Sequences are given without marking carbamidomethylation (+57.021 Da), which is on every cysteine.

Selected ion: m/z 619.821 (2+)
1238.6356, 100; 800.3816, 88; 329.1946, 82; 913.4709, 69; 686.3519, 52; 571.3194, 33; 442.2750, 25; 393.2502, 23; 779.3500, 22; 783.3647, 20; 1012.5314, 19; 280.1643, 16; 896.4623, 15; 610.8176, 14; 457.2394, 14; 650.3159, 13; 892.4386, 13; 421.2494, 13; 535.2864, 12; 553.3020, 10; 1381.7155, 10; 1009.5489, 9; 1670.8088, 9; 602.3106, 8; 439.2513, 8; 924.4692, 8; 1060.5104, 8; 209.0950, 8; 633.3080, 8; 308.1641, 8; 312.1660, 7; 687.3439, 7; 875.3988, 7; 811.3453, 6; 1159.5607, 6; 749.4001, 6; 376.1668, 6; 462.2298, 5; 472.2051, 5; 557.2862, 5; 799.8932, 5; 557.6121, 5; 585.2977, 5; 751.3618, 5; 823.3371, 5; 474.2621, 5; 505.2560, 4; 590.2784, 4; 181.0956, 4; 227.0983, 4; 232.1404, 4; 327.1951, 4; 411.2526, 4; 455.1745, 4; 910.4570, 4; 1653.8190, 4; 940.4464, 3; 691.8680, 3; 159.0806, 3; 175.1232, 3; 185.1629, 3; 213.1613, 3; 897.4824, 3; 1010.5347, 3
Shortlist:
- EPVLNDELPGR 0.99
Elemental formula: C53H87N15O19 | Calculated mass: 1237.6303 Da | Matched intensity: 75% | Bonds covered: 8 of 10 | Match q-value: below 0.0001
Fragment annotation: 1238.6356 = precursor, 800.3816 = y7, 329.1946 = y3, 913.4709 = y8, 686.3519 = y6, 571.3194 = y5, 442.2750 = y4, 779.3500 = b7-H2O, 783.3647 = y7-NH3, 1012.5314 = y9, 896.4623 = y8-NH3, 610.8176 = precursor-H2O²⁺, 457.2394 = y8²⁺, 650.3159 = b6-H2O, 892.4386 = b8-H2O, 421.2494 = b4-H2O, 535.2864 = b5-H2O, 553.3020 = b5, 439.2513 = b4, 209.0950 = b2-H2O, 308.1641 = b3-H2O, 312.1660 = y3-NH3, 472.2051 = int(LNDE), 227.0983 = b2, 232.1404 = y2, 910.4570 = b8, 185.1629 = int(VL-CO), 213.1613 = int(VL)

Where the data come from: For digestion, trypsin was used.